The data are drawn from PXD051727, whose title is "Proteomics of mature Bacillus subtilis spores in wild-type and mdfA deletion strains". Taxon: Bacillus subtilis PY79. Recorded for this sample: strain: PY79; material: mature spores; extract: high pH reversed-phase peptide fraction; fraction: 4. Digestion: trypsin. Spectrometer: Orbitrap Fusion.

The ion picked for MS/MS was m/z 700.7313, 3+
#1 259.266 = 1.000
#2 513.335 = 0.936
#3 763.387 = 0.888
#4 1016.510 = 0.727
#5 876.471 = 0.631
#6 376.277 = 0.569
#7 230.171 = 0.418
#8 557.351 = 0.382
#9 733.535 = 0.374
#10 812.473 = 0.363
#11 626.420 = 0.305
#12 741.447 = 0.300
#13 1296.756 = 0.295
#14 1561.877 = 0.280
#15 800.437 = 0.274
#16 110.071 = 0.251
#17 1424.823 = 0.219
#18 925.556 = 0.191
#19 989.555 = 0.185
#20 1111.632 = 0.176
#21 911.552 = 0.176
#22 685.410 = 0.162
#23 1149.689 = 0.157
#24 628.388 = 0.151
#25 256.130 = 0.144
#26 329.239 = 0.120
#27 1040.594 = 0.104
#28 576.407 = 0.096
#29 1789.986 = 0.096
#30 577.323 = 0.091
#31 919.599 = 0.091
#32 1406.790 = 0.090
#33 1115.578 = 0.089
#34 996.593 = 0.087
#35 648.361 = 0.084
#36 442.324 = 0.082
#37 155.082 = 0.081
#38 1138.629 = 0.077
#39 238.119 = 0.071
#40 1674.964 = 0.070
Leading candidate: (tmt)-M(ox)TVADIIAEGLDIHK(tmt) (high)
PTMs: a TMT 6/10/11-plex tag on the N-terminus, oxidation on M1 and a TMT 6/10/11-plex tag on K15
Molecular formula: C87[13C]8H160N20[15N]2O28S
Calculated monoisotopic mass: 2099.1702 Da
Backbone bonds with an ion: 11 of 14
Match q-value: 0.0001
Source protein: Oligopeptide transport ATP-binding protein OppF (oppF, P24137)
Location: 104-118
Residues the ladder does not order: M1-V3, G10-L11
Matched peaks: {"376.277": "y1", "513.335": "y2", "626.420": "y3", "741.447": "y4", "911.552": "y6", "1040.594": "y7", "1111.632": "y8", "577.323": "b3", "648.361": "b4", "763.387": "b5", "876.471": "b6", "989.555": "b7", "812.473": "b6-CH4SO", "925.556": "b7-CH4SO", "996.593": "b8-CH4SO", "110.071": "imm H", "230.171": "intact tag"}